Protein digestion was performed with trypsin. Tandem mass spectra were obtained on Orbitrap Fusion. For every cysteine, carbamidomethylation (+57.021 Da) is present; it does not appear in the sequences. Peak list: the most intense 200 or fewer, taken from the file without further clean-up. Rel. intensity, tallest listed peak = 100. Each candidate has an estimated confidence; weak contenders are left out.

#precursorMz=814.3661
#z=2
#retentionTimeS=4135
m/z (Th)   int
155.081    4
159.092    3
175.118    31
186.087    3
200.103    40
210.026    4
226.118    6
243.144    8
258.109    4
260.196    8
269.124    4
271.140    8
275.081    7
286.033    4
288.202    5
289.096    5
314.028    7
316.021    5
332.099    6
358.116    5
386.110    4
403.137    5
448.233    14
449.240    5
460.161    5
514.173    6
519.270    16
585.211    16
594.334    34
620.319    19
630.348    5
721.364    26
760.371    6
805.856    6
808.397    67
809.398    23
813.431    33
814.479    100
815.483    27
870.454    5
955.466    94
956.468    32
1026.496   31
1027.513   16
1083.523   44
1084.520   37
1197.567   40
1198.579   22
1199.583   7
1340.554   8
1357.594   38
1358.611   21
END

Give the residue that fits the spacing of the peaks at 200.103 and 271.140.
The spacing of 71.037 matches alanine (A), whose residue mass is 71.037.

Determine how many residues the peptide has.
16 residues.

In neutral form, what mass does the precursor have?
It comes to 1626.718 Da, via (m/z − 1.00728) × 2.

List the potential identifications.
AAGACNGAFSTTACLR - 0.99

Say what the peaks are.
175.12 → y1
288.20 → y2
448.23 → y3
519.27 → y4
620.32 → y5
721.36 → y6
808.40 → y7
955.47 → y8
1026.50 → y9
1083.52 → y10
1197.57 → y11
1357.59 → y12
200.10 → b3
271.14 → b4
585.21 → b7-NH3
243.14 → a4
805.86 → parent-NH3 2+
275.08 → int CN
289.10 → int GAC
332.10 → int CNG
403.14 → int GACN
449.24 → y3 isotope
809.40 → y7 isotope
956.47 → y8 isotope
1084.52 → y10 isotope
1198.58 → y11 isotope
1199.58 → y11 2nd isotope

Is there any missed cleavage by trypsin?
The peptide contains none.

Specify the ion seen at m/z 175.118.
At m/z 175.118: y1, corresponding to the last residue (R), charge 1+.

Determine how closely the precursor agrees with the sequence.
theoretical_mz=814.3694; error=-4.1 ppm.